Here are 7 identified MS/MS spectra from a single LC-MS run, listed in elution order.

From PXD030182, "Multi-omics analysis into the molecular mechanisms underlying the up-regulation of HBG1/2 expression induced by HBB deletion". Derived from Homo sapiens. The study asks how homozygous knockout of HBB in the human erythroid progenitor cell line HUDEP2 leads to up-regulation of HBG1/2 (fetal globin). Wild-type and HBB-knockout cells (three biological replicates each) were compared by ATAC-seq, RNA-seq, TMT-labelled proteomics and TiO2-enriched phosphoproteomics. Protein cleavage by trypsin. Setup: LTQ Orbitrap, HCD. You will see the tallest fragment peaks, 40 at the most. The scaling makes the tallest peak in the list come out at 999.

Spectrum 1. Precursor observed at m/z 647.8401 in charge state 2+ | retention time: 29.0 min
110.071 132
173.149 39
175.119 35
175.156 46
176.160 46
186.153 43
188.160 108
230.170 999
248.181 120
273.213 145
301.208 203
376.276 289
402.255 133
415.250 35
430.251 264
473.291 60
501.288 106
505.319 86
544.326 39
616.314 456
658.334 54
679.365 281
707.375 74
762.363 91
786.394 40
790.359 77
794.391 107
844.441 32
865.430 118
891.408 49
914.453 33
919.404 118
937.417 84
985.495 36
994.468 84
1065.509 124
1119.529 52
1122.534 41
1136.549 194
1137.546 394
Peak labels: 376.276 y1+ +K[+229.1629] | 505.319 y2+ +E | 679.365 y3+ +C[+71.0371] | 794.391 y4+ +D | 865.430 y5+ +A | 994.468 y6+ +E | 301.208 b1+ +[+229.1629]-A | 430.251 b2+ +E | 501.288 b3+ +A | 616.314 b4+ +D | 790.359 b5+ +C[+71.0371] | 919.404 b6+ +E | 273.213 a1+ | 402.255 a2+ | 473.291 a3+ | 762.363 a5+ | 891.408 a6+ | 230.170 intact tag
Putative peptide: [+229.1629]-AEADC[+71.0371]EK[+229.1629]
Probability: 90%
Source protein: Rac GTPase-activating protein 1 (RACGAP1, Q9H0H5); Position in protein: 89-95

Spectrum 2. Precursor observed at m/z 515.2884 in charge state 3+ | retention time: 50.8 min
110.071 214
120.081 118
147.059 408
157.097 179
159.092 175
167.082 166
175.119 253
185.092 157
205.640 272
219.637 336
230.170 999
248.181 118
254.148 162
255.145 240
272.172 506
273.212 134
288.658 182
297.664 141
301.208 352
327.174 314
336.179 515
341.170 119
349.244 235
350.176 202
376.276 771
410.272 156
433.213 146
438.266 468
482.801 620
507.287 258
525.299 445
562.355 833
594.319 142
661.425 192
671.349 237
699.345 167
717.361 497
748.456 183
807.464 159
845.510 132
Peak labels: 376.276 y1+ +K[+229.1629] | 562.355 y2+ +W | 661.425 y3+ +V | 748.456 y4+ +S | 845.510 y5+ +P | 301.208 b1+ +[+229.1629]-A | 438.266 b2+ +H | 219.637 b2++ | 525.299 b3+ +S | 699.345 b4+ +C[+71.0371] | 350.176 b4++ | 507.287 b3-H2O+ | 254.148 b3-H2O++ | 341.170 b4-H2O++ | 433.213 b6-H2O++ | 273.212 a1+ | 410.272 a2+ | 671.349 a4+ | 157.097 int PS-CO | 167.082 int PS-H2O | 185.092 int PS | 110.071 imm. H | 159.092 imm. W | 230.170 intact tag
Putative peptide: [+229.1629]-AHSC[+71.0371]PSVWK[+229.1629]
Probability: 90%
Source protein: Vitamin K-dependent protein S (PROS1, P07225); Position in protein: 663-671

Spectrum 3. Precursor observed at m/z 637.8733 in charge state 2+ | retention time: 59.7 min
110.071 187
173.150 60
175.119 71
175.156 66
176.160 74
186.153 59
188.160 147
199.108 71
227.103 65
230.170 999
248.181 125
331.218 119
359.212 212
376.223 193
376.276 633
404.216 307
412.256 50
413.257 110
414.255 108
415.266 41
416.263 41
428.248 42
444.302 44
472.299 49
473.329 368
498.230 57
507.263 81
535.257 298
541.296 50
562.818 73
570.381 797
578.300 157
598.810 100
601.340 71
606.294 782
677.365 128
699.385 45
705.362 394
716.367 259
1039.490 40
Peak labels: 376.276 y1+ +K[+229.1629] | 473.329 y2+ +P | 570.381 y3+ +P | 404.216 b1+ +[+229.1629]-C[+71.0371] | 535.257 b2+ +M | 606.294 b3+ +A | 705.362 b4+ +V | 376.223 a1+ | 507.263 a2+ | 578.300 a3+ | 677.365 a4+ | 230.170 intact tag
Putative peptide: [+229.1629]-C[+71.0371]MAVPPK[+229.1629]
Probability: 90%
Source protein: Lariat debranching enzyme (DBR1, Q9UK59); Position in protein: 51-57

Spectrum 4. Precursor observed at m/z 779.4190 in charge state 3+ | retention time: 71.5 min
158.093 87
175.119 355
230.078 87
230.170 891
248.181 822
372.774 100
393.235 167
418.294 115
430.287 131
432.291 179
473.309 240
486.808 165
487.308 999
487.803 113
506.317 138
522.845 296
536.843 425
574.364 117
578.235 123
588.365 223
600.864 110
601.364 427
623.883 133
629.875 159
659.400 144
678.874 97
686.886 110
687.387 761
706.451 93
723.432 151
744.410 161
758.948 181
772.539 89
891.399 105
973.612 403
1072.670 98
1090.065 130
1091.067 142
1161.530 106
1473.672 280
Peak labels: 175.119 y1+ +R | 578.235 y4+ +NC[+71.0371]D | 891.399 y7+ +AIE | 1161.530 y10+ +AAQ | 1473.672 y13+ +PSQ | 393.235 b1+ +[+229.1629]-Y | 506.317 b2+ +L | 432.291 b3++ +K[+229.1629] | 588.365 b6++ +PSQ | 623.883 b7++ +A | 659.400 b8++ +A | 723.432 b9++ +Q | 758.948 b10++ +A | 158.093 y1-NH3+ | 230.170 intact tag
Putative peptide: [+229.1629]-YLK[+229.1629]PSQAAQAIENC[+71.0371]DR
Probability: 90%
Source protein: RNA-binding protein 45 (RBM45, Q8IUH3); Position in protein: 168-183

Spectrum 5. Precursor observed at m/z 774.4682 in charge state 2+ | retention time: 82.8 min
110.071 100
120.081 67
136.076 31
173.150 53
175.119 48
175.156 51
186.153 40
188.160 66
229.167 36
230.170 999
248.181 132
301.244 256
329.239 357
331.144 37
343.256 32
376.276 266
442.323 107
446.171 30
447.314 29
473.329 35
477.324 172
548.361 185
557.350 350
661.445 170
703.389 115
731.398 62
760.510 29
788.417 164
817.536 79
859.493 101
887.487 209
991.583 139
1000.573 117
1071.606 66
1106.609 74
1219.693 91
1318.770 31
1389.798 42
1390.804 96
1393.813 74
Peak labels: 376.276 y1+ +K[+229.1629] | 477.324 y2+ +T | 548.361 y3+ +A | 661.445 y4+ +L | 760.510 y5+ +V | 817.536 y6+ +G | 991.583 y7+ +C[+71.0371] | 1106.609 y8+ +D | 1219.693 y9+ +I | 329.239 b1+ +[+229.1629]-V | 442.323 b2+ +I | 557.350 b3+ +D | 731.398 b4+ +C[+71.0371] | 788.417 b5+ +G | 887.487 b6+ +V | 1000.573 b7+ +L | 1071.606 b8+ +A | 301.244 a1+ | 859.493 a6+ | 331.144 int C[+71.0371]GV | 446.171 int DC[+71.0371]GV | 230.170 intact tag
Putative peptide: [+229.1629]-VIDC[+71.0371]GVLATK[+229.1629]
Probability: 90%
Source protein: NK-tumor recognition protein (NKTR, P30414); Position in protein: 170-179

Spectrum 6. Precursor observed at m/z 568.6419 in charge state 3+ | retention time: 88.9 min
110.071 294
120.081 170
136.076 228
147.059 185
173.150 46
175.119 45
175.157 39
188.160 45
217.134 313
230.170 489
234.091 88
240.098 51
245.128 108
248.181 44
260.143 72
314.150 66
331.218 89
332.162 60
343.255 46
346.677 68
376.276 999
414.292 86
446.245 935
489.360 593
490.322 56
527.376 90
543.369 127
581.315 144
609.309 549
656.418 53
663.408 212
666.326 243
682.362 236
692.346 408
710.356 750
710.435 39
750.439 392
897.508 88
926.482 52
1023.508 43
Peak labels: 376.276 y1+ +K[+229.1629] | 489.360 y2+ +L | 663.408 y3+ +C[+71.0371] | 750.439 y4+ +S | 897.508 y5+ +F | 331.218 b1+ +[+229.1629]-T | 446.245 b2+ +D | 609.309 b3+ +Y | 710.356 b4+ +T | 692.346 b4-H2O+ | 1023.508 b7-H2O+ | 581.315 a3+ | 682.362 a4+ | 217.134 int PF-CO | 245.128 int PF | 314.150 int PFS-H2O | 332.162 int PFS | 120.081 imm. F | 136.076 imm. Y | 230.170 intact tag
Putative peptide: [+229.1629]-TDYTPFSC[+71.0371]LK[+229.1629]
Probability: 90%
Source protein: DNA primase large subunit (PRIM2, P49643); Position in protein: 360-369

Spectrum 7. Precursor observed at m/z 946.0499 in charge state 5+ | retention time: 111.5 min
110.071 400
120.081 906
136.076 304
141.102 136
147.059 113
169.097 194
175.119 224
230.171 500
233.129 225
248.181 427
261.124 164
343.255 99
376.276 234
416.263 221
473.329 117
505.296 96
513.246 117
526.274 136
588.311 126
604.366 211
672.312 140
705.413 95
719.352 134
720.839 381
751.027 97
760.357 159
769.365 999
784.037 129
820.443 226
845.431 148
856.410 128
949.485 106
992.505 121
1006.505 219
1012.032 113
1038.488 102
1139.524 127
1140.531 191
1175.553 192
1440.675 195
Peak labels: 175.119 y1+ +R | 416.263 y3+ +LQ | 588.311 y5+ +GD | 719.352 y6+ +M | 856.410 y7+ +H | 1139.524 y10+ +GPE | 672.312 y12++ +GF | 1440.675 y13+ +P | 720.839 y13++ | 769.365 y14++ +P | 513.246 y14+++ | 1140.531 y20++ | 505.296 b3+ +[+229.1629]-AFG | 604.366 b4+ +V | 705.413 b5+ +T | 820.443 b6+ +D | 949.485 b7+ +E | 1006.505 b8+ +G | 760.357 b18+++ | 1175.553 b19++ +A | 784.037 b19+++ | 141.102 int AP-CO | 169.097 int AP | 233.129 int PY-CO | 261.124 int PY | 110.071 imm. H | 120.081 imm. F | 136.076 imm. Y | 230.171 intact tag
Putative peptide: [+229.1629]-AFGVTDEGFSVC[+71.0371]C[+71.0371]HIHGFAPYFYTPAPPGFGPEHMGDLQR
Probability: 90%
Source protein: DNA polymerase delta catalytic subunit (POLD1, P28340); Position in protein: 127-166